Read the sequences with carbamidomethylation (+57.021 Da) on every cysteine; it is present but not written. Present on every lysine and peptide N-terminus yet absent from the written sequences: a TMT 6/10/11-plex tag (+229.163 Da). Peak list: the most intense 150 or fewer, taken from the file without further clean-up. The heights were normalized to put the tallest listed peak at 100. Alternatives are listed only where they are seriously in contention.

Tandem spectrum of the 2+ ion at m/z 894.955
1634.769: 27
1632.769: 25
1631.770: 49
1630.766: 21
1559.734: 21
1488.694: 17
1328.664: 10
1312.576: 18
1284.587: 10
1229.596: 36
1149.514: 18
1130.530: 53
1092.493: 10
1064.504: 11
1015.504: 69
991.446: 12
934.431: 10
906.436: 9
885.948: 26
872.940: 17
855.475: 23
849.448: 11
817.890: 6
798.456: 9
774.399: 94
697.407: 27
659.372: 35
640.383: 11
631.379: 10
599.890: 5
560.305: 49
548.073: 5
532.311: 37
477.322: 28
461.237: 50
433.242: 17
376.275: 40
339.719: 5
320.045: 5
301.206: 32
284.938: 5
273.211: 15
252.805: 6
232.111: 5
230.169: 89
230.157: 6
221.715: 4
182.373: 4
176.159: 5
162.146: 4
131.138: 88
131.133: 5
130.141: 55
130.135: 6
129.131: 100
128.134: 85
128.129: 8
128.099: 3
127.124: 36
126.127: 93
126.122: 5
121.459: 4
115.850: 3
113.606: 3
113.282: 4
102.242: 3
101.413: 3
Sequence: ACVVDCGTGYTK - 0.99
Modifications: only the fixed ones
Formula: C70[13C]8H127N17[15N]2O24S2
Theoretical neutral mass: 1787.8952 Da
Matched intensity: 84%
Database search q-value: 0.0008
Precursor neutral mass: 1787.895 Da
Cleavage: one end was not made by the enzyme
Residues whose order the peaks leave open: none
Explained peaks: y(1)+ 376.275, y(2)+ 477.322, y(3)+ 640.383, y(4)+ 697.407, y(5)+ 798.456, y(6)+ 855.475, y(7)+ 1015.504, y(8)+ 1130.530, y(9)+ 1229.596, y(10)+ 1328.664, y(11)+ 1488.694, b(1)+ 301.206, b(2)+ 461.237, b(3)+ 560.305, b(4)+ 659.372, b(5)+ 774.399, b(6)+ 934.431, b(7)+ 991.446, b(8)+ 1092.493, b(9)+ 1149.514, b(10)+ 1312.576, a(1)+ 273.211, a(2)+ 433.242, a(3)+ 532.311, a(4)+ 631.379, a(6)+ 906.436, a(8)+ 1064.504, a(10)+ 1284.587, prec-H2O++ 885.948, tag ion 230.169, reporter ion 126.122, reporter ion 126.127, reporter ion 127.124, reporter ion 128.129, reporter ion 128.134, reporter ion 129.131, reporter ion 130.135, reporter ion 130.141, reporter ion 131.133, reporter ion 131.138

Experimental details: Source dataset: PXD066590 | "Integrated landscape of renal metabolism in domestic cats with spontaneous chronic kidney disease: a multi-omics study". Taxonomy: Felis catus. Conditions of this sample: material: kidney cortex. Enzyme: trypsin. MS used: Orbitrap Fusion Lumos.